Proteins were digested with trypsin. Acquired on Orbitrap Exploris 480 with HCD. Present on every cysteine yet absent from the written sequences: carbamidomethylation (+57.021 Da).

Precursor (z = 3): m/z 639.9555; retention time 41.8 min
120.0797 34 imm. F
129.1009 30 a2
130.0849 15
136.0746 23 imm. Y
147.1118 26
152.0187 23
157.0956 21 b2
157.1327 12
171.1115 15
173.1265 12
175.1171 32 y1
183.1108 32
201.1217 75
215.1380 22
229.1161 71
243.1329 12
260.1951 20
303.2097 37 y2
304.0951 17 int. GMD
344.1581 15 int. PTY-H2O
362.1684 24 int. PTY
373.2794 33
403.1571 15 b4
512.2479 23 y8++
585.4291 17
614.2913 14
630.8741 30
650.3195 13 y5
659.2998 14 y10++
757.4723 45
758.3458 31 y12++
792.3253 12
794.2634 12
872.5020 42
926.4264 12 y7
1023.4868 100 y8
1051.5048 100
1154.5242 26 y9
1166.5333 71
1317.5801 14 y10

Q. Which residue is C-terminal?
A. Arginine (R)

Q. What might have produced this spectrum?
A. VGMDPTYMPFEMTDKR
Confidence: firm, 99%